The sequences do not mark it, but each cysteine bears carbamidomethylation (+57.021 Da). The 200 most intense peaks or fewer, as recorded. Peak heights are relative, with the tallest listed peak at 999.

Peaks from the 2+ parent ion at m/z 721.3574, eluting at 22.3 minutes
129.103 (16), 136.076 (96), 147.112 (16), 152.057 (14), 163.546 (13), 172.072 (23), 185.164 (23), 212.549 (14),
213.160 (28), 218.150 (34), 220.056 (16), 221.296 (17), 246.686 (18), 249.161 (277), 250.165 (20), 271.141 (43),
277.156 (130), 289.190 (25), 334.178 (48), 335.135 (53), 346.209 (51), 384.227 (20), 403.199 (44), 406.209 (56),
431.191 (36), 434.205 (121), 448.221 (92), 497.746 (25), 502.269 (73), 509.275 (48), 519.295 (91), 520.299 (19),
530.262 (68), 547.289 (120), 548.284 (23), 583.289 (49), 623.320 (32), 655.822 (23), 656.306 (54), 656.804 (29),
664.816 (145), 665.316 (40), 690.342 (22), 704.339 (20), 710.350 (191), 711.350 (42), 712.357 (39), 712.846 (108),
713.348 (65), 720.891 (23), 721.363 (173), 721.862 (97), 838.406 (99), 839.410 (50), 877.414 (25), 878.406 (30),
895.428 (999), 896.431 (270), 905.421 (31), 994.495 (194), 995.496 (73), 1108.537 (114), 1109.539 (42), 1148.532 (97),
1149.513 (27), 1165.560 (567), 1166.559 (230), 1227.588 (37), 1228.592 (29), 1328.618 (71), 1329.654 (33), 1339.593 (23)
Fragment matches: y9 895.428 | y12 1165.560 | a2 249.161 | y9 13C 896.431 | y12 13C 1166.559 | y10 994.495 | y7 710.350 | precursor 2+ 721.363 | y13 2+ 664.816 | b2 277.156 | int YGNV 434.205 | b5 547.289 | y11 1108.537 | precursor-NH3 2+ 712.846 | y8 838.406 | y12-NH3 1148.532 | precursor 2+ 13C 721.862 | immonium Y 136.076 | b4 448.221 | a5 519.295 | y10 13C 995.496 | y13 1328.618 | b5-NH3 530.262 | precursor-NH3 2+ 13C 713.348 | y13-NH3 2+ 656.306 | int YGN 335.135 | y4 346.209 | y8 13C 839.410 | y12 2+ 583.289 | b3 334.178 | y5 509.275 | int GNV 271.141 | y11 13C 1109.539 | y7 13C 711.350 | y13 2+ 13C 665.316 | b4-NH3 431.191 | y2 218.150 | y6 623.320 | y9-NH3 878.406 | y13-NH3 2+ 13C 656.804 | y3 289.190 | y10 2+ 497.746 | y9-H2O 877.414 | int GN 172.072 | y13-H2O 2+ 655.822 | a2 13C 250.165 | a5 13C 520.299 | y1 147.112 | y1-H2O 129.103
Ranked matches:
1. IYGNVGQSNYGAAK (confident, 99%)
Molecular formula: C63H96N18O21; Calculated monoisotopic mass: 1440.6997 Da; Backbone bonds with an ion: 13 of 13; From protein: Putative short-chain type dehydrogenase/reductase (FEAC_14920, A0A0D8FTW6); Position in protein: 162-175

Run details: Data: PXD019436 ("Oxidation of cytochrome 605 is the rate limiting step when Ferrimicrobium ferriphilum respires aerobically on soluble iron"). Source organism: Ferrimicrobium acidiphilum DSM 19497. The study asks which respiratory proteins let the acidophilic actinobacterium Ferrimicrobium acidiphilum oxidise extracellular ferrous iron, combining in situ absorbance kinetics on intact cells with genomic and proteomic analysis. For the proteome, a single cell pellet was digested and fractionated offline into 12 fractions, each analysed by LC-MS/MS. Recorded for this sample: strain: DSM 19497; material: cells. Peptides were generated by digestion with trypsin. Tandem mass spectra were obtained on Orbitrap Fusion by means of HCD fragmentation.